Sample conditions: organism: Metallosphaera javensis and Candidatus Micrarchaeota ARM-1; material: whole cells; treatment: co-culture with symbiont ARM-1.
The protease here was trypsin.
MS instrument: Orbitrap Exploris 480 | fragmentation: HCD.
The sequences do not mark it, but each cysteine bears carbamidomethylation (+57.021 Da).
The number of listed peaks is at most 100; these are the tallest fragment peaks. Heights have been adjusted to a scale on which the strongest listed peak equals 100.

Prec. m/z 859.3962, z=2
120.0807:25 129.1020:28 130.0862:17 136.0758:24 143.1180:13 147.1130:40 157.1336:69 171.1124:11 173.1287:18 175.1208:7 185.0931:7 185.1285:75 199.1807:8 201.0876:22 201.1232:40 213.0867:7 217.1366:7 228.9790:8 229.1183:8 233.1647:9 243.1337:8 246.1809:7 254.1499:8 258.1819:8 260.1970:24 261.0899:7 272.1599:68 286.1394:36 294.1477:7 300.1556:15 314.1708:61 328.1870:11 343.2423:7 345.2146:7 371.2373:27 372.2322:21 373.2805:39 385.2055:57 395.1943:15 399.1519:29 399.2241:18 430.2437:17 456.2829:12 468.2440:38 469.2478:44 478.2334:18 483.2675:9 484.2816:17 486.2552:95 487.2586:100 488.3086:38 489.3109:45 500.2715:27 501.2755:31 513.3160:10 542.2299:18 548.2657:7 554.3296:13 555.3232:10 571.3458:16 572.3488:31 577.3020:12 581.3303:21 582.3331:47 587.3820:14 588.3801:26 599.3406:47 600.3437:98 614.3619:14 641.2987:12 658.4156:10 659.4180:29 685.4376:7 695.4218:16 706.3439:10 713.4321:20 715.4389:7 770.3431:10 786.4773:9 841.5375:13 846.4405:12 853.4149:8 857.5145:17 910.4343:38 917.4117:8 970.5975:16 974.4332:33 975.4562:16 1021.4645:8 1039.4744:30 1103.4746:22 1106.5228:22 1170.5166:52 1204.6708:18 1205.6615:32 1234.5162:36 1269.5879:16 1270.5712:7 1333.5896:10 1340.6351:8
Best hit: ALEAVMEGFEVM[Oxidation]TM[Oxidation]K
Match confidence: 99%
PTMs: oxidation on M12 and oxidation on M14; Theoretical neutral mass: 1716.7773 Da; Precursor error: +0.3 ppm; Intensity explained: 33%; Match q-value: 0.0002; Precursor neutral mass: 1716.778 Da; Order not fixed by the main ion series: A1-L2
Interpreted peaks: b(2) (185.1285), a(2) (157.1336), b(3) (314.1708), b(4) (385.2055), y(10)-CH4SO (1170.5166), y(1) (147.1130), y(8)-CH4SO (910.4343), y(10) (1234.5162), y(8) (974.4332), y(9)-CH4SO (1039.4744), y(1)-H2O (129.1020), F immonium (120.0807), y(9) (1103.4746), y(4) (542.2299), y(4)-CH4SO (478.2334), y(1)-NH3 (130.0862), b(5) (484.2816), y(11)-CH4SO (1269.5879), y(3) (395.1943), internal EAV (300.1556), y(5) (641.2987), a(5) (456.2829), y(5)-CH4SO (577.3020), y(6) (770.3431), y(6)-CH4SO (706.3439), y(11) (1333.5896), y(7)-CH4SO (853.4149), y(7) (917.4117), y(2) (294.1477)